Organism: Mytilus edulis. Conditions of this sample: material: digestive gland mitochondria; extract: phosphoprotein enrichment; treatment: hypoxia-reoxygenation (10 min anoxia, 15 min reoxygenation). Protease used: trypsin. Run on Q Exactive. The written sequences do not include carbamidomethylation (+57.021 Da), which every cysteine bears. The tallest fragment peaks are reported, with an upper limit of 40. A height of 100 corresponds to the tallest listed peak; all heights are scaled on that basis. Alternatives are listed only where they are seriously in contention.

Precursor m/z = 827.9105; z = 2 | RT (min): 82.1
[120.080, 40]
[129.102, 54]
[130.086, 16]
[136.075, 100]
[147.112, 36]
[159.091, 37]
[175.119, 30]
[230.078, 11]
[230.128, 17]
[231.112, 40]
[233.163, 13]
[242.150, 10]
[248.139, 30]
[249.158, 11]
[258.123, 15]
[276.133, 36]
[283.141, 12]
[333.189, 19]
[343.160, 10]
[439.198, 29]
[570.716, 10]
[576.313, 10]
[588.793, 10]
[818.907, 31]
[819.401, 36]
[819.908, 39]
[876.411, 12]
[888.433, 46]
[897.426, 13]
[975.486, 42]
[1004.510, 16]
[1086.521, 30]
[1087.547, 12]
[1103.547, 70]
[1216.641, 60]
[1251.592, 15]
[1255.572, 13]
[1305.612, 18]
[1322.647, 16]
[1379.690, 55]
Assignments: y1 +K (147.112); y2 +W (333.189); y6 (876.411); y7 +V (975.486); y8 +Q (1103.547); y9 +I (1216.641); y10 +Y (1379.690); b2 +QF (276.133); b3 +Y (439.198); b10 (1322.647); y1-18 (129.102); y1-17 (130.086); y8-17 (1086.521); b2-18 (258.123); b9-17^2+ (588.793); b10-17 (1305.612); a2 (248.139); precursor-18^2+ (818.907); precursor-17^2+ (819.401); int IQ (242.150); imm F (120.080); imm Y (136.075); imm W (159.091); precursor-17^2+ iso1 (819.908)
Peptide call: QFYIQVEREEWK
ID confidence: 0.99
Mods: none
Formula: C77H111N19O22
Calculated monoisotopic mass: 1653.8151 Da
Precursor mass error: -5.2 ppm
Bond coverage: 7 of 11
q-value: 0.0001
From protein: RNA helicase (MEDL_16796, A0A8S3R558)
Precursor neutral mass: 1653.806 Da